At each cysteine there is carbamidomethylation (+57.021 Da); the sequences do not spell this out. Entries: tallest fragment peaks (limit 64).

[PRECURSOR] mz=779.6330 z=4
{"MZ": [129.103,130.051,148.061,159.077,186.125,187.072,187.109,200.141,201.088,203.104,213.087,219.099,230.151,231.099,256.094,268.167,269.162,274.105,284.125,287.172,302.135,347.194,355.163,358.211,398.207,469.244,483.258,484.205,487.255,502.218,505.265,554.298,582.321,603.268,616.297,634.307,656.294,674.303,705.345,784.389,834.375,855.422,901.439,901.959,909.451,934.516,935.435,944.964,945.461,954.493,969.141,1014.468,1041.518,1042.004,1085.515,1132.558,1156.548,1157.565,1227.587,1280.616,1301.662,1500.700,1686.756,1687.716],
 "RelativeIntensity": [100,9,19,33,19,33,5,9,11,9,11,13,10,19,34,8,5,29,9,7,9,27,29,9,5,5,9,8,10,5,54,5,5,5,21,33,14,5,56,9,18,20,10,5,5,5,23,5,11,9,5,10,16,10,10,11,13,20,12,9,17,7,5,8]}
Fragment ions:
y1+ +E	148.061
y2+ +A	219.099
y3+ +K	347.194
y5+ +GT	505.265
y6+ +E	634.307
y7+ +A	705.345
y9+ +TE	935.435
y13+	1301.662
y18++	901.439
y19++ +S	944.964
y24++	1157.565
b2+ +DA	187.072
b3+ +S	274.105
b5+ +VE	502.218
b6+ +T	603.268
b7+ +A	674.303
b10+ +KPD	1014.468
b11+ +A	1085.515
b12+ +A	1156.548
b13+ +A	1227.587
b16+ +SGE	1500.700
b18+ +GE	1686.756
b22++	1041.518
y1-H2O+	130.051
y2-H2O+	201.088
y5-H2O+	487.255
y6-H2O+	616.297
b3-H2O+	256.094
b4-H2O+	355.163
b5-H2O+	484.205
b7-H2O+	656.294
b8-H2O+	784.389
b24-H2O++	1132.558
a2+	159.077
SV internal	187.109
AK internal	200.141
ET-CO internal	203.104
PD internal	213.087
TK internal	230.151
ET internal	231.099
PVA internal	268.167
GTK-H2O internal	269.162
PDA internal	284.125
GTK internal	287.172
ETA internal	302.135
GTKA internal	358.211
y19++ isotope	945.461
Rank 1: DASVETAKPDAAASGEGEKPVAVTEAEGTKAE [confident, 99%]
PTMs: none; Monoisotopic mass: 3114.4841 Da; Mass error: +6.0 ppm; Cleavages seen: 22 of 31; Neutral mass: 3114.503 Da; Residues the ladder does not order: D1-A2, V4-E5, P9-D10, G15-E16, G17-E18, P20-A22, T24-E25, G28-T29

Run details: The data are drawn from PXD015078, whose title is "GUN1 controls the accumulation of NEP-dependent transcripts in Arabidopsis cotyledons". Taxonomy: Arabidopsis thaliana. Conditions of this sample: strain: Col-0; genotype: wild type; material: seedlings (cotyledons); treatment: lincomycin; time: 6 days after sowing; extract: soluble protein fraction. Proteolysis was carried out with trypsin. Spectra from Q Exactive.